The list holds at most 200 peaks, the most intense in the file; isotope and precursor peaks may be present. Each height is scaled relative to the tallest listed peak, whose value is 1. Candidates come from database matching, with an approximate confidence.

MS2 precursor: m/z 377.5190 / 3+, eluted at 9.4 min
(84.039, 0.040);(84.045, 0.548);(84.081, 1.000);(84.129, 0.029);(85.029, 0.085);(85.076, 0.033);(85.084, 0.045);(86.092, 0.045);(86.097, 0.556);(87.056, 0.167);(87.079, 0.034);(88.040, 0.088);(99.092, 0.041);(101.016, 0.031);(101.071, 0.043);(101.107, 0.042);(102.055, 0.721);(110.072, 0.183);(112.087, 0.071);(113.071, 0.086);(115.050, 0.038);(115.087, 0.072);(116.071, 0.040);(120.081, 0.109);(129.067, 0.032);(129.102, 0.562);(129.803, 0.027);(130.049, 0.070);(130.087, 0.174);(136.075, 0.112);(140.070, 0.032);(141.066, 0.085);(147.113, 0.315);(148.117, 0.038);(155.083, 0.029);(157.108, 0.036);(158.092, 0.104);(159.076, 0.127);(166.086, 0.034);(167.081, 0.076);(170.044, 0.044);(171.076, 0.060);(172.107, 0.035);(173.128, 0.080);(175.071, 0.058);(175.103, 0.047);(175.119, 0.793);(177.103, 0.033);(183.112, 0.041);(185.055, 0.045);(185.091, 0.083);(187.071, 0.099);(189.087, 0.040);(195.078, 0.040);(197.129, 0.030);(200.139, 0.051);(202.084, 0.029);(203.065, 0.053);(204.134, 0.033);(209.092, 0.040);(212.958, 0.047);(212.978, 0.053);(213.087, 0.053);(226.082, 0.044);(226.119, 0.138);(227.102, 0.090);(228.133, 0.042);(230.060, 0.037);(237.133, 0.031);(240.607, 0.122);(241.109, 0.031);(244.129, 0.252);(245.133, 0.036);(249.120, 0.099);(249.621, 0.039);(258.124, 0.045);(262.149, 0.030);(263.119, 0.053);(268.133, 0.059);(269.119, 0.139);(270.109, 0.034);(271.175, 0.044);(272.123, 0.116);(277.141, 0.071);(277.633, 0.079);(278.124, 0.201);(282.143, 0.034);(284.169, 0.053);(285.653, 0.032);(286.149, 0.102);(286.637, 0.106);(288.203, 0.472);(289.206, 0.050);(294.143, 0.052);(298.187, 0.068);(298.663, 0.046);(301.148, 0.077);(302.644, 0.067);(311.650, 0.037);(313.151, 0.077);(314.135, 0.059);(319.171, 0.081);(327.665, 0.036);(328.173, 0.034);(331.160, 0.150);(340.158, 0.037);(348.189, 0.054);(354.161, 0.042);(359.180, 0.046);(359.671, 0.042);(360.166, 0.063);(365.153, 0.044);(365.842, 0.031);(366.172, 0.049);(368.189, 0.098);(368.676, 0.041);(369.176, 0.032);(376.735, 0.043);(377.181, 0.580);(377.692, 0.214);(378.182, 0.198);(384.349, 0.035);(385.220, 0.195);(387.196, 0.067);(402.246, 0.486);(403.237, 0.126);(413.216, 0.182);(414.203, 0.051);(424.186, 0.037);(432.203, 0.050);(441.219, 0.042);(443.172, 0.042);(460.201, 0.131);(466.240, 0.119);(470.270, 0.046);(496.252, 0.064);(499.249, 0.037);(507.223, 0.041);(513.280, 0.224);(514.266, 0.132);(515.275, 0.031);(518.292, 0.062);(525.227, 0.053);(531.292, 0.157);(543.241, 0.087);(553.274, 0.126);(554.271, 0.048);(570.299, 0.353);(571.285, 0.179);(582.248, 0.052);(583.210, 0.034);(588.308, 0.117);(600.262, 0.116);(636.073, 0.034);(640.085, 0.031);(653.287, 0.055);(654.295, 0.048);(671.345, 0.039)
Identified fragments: 175.119 -> y1, 288.203 -> y2, 402.246 -> y3, 531.292 -> y4, 588.308 -> y5, 671.345 -> y6, 244.129 -> b2, 331.160 -> b3, 166.086 -> b3^2, 460.201 -> b4, 543.241 -> b5, 272.123 -> b5^2, 600.262 -> b6, 365.153 -> b7^2, 157.108 -> y1-18, 158.092 -> y1-17, 271.175 -> y2-17, 385.220 -> y3-17, 513.280 -> y4-18, 514.266 -> y4-17, 570.299 -> y5-18, 571.285 -> y5-17, 285.653 -> y5-18^2, 286.149 -> y5-17^2, 327.665 -> y6-17^2, 226.119 -> b2-18, 227.102 -> b2-17, 313.151 -> b3-18, 314.135 -> b3-17, 443.172 -> b4-17, 525.227 -> b5-18, 263.119 -> b5-18^2, 582.248 -> b6-18, 101.107 -> a1, 270.109 -> int. ET(-h2o)G, 84.045 -> Imm-E-18, 84.081 -> Imm-K-17, 86.097 -> Imm-L/I, 87.056 -> Imm-N, 88.040 -> Imm-D, 102.055 -> Imm-E, 112.087 -> Imm-R-17, 245.133 -> b2 M+1, 289.206 -> y2 M+1
Candidate: KDSET(-h2o)GENIR
Est. probability: 70%
Next best: KDSETGE(-h2o)NIR (prob. 15%)
Localization is not certain.

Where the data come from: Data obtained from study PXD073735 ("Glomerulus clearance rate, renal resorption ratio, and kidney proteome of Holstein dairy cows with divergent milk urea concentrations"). Organism: Bos taurus. Sample conditions: strain: German Holstein; material: kidney cortex and medulla; medium: total mixed ration, 15% crude protein. Protease for the digest: trypsin. Acquired on Q Exactive HF.